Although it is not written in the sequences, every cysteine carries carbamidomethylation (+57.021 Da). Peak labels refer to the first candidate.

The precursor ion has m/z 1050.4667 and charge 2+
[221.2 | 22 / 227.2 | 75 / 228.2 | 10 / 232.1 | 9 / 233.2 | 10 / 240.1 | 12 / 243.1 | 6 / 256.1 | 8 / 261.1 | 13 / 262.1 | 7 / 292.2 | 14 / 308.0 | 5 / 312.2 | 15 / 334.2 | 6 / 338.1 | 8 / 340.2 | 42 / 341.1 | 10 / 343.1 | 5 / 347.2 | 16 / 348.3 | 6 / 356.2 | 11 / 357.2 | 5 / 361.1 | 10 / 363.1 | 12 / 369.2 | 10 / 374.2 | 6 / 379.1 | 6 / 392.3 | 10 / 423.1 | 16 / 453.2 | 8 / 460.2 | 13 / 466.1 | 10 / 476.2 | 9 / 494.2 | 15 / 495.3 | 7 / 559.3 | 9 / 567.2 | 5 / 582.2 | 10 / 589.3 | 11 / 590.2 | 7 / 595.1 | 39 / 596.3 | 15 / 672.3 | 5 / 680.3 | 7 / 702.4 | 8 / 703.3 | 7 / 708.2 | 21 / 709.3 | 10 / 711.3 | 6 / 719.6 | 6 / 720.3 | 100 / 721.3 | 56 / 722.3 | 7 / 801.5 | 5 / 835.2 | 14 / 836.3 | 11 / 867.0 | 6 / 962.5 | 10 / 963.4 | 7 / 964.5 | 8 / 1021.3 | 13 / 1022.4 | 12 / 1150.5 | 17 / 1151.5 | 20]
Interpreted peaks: y3 (347.2), y4 (494.2), y6 (720.3), y7 (835.2), y8 (1021.3), y9 (1150.5), b2 (240.1), b3 (369.2), b4 (466.1), b5 (595.1), b6 (708.2), y4-H2O (476.2), a5 (567.2), a6 (680.3), b5 isotope (596.3), b6 isotope (709.3), y6 isotope (721.3)
Likeliest peptide: (pyro)-QQEPEILEEWDPEFGDR (99%)
Modifications: cyclisation to pyroglutamate on the N-terminus
Formula: C93H130N22O34
Explained intensity: 41%
Backbone bonds with an ion: 11 of 16
From protein: Zinc chaperone YciC (yciC, P94400)
Location: 334-350
Observed mass: 2098.919 Da

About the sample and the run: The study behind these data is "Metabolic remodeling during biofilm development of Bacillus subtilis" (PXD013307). Taxonomy: Bacillus subtilis subsp. subtilis NCIB 3610 = ATCC 6051 = DSM 10. The proteins were cleaved with trypsin. Fragmentation technique: HCD. Fragments were measured at unit resolution, so match them within 0.5 m/z.